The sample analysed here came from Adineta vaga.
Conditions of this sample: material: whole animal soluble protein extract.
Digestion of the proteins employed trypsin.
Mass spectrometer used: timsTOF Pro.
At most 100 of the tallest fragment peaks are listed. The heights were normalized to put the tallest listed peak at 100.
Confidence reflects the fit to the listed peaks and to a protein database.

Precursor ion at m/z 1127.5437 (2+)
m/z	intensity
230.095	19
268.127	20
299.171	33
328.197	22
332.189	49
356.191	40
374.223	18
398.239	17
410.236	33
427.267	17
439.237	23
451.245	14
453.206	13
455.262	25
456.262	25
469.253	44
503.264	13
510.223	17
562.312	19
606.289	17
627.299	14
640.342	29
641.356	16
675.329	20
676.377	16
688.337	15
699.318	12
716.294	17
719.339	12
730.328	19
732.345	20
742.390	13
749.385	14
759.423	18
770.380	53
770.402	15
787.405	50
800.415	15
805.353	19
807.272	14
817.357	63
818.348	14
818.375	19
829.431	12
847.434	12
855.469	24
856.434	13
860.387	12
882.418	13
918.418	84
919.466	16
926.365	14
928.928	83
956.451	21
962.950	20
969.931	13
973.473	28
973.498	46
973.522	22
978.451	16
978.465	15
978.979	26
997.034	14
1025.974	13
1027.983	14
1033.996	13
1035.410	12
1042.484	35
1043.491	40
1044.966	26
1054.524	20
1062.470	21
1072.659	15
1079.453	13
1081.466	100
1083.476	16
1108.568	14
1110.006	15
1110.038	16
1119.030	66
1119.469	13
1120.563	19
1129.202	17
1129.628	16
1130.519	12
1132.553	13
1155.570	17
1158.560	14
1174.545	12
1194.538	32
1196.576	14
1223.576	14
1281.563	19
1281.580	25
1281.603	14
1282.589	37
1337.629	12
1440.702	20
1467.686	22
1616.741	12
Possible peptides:
#1 LGQVGGQFWSIYTSC(pam)SHQGK [fair, 70%]
Annotation:
332.19  y3 +QGK
469.25  y4 +H
730.33  y6 +C(pam)S
817.36  y7 +S
918.42  y8 +T
1081.47  y9 +Y
1194.54  y10 +I
1281.58  y11 +S
1467.69  y12 +W
928.93  y16²⁺
978.45  y17²⁺ +V
1042.48  y18²⁺ +Q
299.17  b3 +LGQ
398.24  b4 +V
455.26  b5 +G
640.34  b7 +GQ
787.41  b8 +F
973.50  b9 +W
1025.97  b18²⁺
969.93  y17-NH3²⁺
1062.47  y19-NH3²⁺
770.38  b8-NH3
956.45  b9-NH3
1043.49  b10-NH3
427.27  a5
1119.03  prec-NH3²⁺
1282.59  y11 M+1